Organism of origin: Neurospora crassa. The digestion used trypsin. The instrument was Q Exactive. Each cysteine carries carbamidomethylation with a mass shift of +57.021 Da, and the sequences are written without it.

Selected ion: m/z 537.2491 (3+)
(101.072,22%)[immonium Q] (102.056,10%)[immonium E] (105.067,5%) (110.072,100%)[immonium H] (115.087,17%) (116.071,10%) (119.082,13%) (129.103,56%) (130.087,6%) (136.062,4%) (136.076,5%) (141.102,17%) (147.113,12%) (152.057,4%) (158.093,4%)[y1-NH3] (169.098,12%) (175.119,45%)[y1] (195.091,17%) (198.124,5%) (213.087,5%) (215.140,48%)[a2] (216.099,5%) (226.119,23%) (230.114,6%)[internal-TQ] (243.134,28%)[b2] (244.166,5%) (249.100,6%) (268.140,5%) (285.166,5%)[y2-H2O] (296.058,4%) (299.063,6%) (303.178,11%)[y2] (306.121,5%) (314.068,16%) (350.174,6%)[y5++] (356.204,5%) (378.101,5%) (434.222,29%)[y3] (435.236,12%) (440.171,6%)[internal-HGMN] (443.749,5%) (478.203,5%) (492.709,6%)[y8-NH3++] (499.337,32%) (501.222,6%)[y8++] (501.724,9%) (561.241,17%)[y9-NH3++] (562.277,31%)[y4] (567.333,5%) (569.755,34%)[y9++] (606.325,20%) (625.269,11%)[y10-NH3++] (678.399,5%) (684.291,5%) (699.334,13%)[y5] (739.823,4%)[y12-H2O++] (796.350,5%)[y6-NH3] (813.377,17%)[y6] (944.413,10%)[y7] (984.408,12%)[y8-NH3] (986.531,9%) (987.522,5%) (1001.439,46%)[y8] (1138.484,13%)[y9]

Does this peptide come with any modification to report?
None.

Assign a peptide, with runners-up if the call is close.
IETQHGMNHQMQR (99%)

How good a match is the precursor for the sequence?
Calculated m/z 537.2489 implies an error of +0.3 ppm.